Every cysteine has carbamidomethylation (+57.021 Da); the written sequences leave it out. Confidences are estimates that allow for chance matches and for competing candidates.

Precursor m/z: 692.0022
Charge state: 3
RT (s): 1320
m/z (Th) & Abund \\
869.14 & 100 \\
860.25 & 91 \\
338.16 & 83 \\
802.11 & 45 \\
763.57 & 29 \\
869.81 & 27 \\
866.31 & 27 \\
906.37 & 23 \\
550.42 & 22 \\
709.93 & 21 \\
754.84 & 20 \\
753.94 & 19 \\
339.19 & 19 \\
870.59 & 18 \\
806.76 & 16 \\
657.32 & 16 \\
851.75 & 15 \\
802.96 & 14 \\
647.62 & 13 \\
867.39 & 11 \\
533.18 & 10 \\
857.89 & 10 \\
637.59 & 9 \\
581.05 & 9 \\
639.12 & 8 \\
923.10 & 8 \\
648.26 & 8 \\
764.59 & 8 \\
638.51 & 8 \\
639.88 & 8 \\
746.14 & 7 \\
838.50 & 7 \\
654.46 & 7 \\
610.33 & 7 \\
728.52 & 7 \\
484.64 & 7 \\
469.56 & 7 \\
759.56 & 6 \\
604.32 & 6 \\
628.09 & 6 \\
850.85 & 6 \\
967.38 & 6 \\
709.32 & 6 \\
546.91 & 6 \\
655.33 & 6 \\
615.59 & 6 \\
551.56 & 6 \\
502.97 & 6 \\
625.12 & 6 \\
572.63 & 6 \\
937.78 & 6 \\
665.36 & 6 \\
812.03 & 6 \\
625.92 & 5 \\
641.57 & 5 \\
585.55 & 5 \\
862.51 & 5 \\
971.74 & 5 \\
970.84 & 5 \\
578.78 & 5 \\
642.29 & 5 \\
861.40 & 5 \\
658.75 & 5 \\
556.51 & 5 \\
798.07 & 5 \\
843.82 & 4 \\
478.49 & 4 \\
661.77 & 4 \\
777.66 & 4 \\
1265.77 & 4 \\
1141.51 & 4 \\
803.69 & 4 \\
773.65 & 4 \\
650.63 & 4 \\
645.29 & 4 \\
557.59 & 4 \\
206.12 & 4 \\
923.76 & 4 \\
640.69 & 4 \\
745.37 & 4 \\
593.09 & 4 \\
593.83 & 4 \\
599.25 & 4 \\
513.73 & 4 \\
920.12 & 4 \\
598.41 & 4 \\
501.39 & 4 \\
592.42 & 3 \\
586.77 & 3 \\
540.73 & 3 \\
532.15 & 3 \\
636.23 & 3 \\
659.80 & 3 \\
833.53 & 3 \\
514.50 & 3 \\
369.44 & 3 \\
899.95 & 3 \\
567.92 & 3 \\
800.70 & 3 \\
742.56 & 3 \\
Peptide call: ETLQGQGHSTITRDPDYR - 99%
Modified residues: none
Precursor mass error: -1.3 ppm
Share of listed intensity explained: 41%
Backbone bonds with an ion: 6 of 17
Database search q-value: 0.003
Protein: Long intergenic non-protein coding RNA 954 (LINC00954, A0A8V0XAA5)
Fragment annotation:
- y2, 338.16
- y4, 550.42
- y5, 665.36
- y14++, 802.11
- y15++, 866.31
- b6, 657.32
- b16++, 869.14
- y4-NH3, 533.18
- y5-NH3, 648.26
- b14-H2O++, 753.94
- b16-H2O++, 860.25
- y4 isotope, 551.56

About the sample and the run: Derived from Gallus gallus. The study asks how the proteome of the hen egg vitelline membrane changes during 28 days of egg storage at 4 °C and at 20 °C. Membranes from freshly laid eggs and from stored eggs were pooled (six pools of four eggs per condition) and analysed by label-free GeLC-MS/MS in technical triplicate. Recorded for this sample: strain: Lohmann Tradition laying hens; material: egg vitelline membrane; time: 28 days storage; treatment: storage at 20 °C. Digestion enzyme: trypsin. Run on LTQ Orbitrap Velos. Fragment masses are of low resolution, good to about 0.5 m/z.